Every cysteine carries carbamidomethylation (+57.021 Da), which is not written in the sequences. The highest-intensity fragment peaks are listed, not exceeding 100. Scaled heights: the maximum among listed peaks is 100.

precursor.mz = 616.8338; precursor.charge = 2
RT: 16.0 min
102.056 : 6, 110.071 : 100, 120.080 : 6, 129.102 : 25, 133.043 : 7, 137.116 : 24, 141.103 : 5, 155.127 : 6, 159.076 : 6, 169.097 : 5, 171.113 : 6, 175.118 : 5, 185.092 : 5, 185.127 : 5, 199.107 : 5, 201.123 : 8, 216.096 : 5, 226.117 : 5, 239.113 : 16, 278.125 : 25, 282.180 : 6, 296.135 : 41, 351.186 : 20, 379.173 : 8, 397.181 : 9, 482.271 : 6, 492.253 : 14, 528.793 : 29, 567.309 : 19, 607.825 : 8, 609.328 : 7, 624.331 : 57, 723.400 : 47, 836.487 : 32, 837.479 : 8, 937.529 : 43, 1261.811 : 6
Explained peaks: 185.127 y1 +R(+10), 567.309 y5, 624.331 y6 +G, 723.400 y7 +V, 836.487 y8 +L, 937.529 y9 +T, 159.076 b2 +SA, 296.135 b3 +H, 397.181 b4 +T, 609.328 b6 +LV, 528.793 y10-H2O++, 278.125 b3-H2O, 379.173 b4-H2O, 492.253 b5-H2O, 607.825 p-H2O++, 171.113 int PT-CO, 185.092 int PS, 199.107 int PT, 239.113 int HT, 110.071 imm H
Proposed peptide: SAHTLVGPTPSR(+10), very strong, 99%
Monoisotopic mass: 1231.6549 Da
Explained intensity: 76%
Backbone bonds with an ion: 7 of 11
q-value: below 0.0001
Residues whose order the peaks leave open: S1-A2, P8-S11

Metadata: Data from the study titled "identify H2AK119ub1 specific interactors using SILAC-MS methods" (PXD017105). Sample source (organism): Homo sapiens. Conditions of this sample: strain: HEK293T; material: nuclear extract pull-down; extract: mononucleosome pull-down, in-gel digest; bait: H2AK119ub1 mononucleosome and unmodified H2A mononucleosome mixed. Peptides were generated by digestion with trypsin. Run on Q Exactive, fragmented with HCD.